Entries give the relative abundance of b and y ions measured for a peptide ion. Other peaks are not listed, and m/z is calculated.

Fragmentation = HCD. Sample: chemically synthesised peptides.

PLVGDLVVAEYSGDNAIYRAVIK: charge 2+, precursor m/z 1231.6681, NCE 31
211.144	67	b2
260.197	5	y2
310.213	38	b3
359.265	5	y3
367.234	10	b4
430.302	8	y4
482.261	82	b5
586.404	8	y5
595.345	79	b6
694.413	100	b7
749.467	18	y6
793.482	44	b8
862.551	5	y7
864.519	21	b9
884.965	5	y16^2
933.588	5	y8
991.041	13	y18^2
993.562	21	b10
1047.631	44	y9
1052.539	10	b20^2
1077.066	18	y20^2
1102.073	10	b21^2
1126.600	18	y21^2
1156.625	8	b11
1158.615	8	b22^2
1162.658	8	y10
1219.679	26	y11
1306.711	51	y12
1415.705	10	b14
1469.775	51	y13
1598.817	36	y14
1600.785	10	b16
1669.854	79	y15
1768.923	56	y16
1867.991	21	y17
1981.075	8	y18

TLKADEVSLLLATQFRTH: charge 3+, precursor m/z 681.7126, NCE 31
129.066	2	y2^2
156.077	100	y1
257.124	6	y2
344.680	4	y5^2
395.204	21	y6^2
413.226	15	y3
422.724	9	b8^2
430.722	21	y7^2
479.266	15	b9^2
487.264	23	y8^2
535.808	25	b10^2
543.806	8	y9^2
560.294	42	y4
592.350	10	b11^2
600.348	4	y10^2
627.869	5	b12^2
643.864	6	y11^2
688.353	41	y5
757.409	13	b7
789.400	88	y6
815.433	11	y14^2
844.441	32	b8
860.437	99	y7
944.531	7	b17^2
957.525	70	b9
973.521	57	y8
1070.609	33	b10
1086.605	10	y9

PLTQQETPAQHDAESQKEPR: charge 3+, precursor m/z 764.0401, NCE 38
175.119	11	y1
211.144	41	b2
272.172	100	y2
312.192	22	b3
401.214	10	y3
440.250	8	b4
529.309	10	y4
568.309	4	b5
598.786	19	y10^2
657.368	6	y5
662.816	2	y11^2
673.820	2	b12^2
697.352	5	b6
698.334	8	y12^2
744.400	30	y6
746.861	49	y13^2
797.384	20	y14^2
798.399	11	b7
861.906	8	y15^2
873.442	18	y7
925.935	3	y16^2
944.480	56	y8
1040.488	8	y18^2
1059.506	48	y9
1097.030	2	y19^2
1196.565	37	y10
1324.624	7	y11
1395.661	6	y12
1492.714	21	y13

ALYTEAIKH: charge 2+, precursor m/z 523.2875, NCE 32
156.077	100	y1
185.128	55	b2
284.172	48	y2
299.171	2	y5^2
348.192	8	b3
349.695	8	y6^2
397.256	15	y3
431.227	62	y7^2
449.239	8	b4
468.293	24	y4
487.769	15	y8^2
578.282	20	b5
597.336	43	y5
649.319	5	b6
698.383	96	y6
861.446	96	y7
974.531	3	y8

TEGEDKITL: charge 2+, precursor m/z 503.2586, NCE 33
132.102	32	y1
231.098	100	b2
233.150	48	y2
288.119	11	b3
346.234	2	y3
417.162	6	b4
437.711	2	b8^2
474.329	9	y4
532.189	9	b5
589.356	17	y5
660.284	12	b6
718.398	5	y6
773.368	24	b7
775.420	56	y7
874.415	7	b8
904.462	6	y8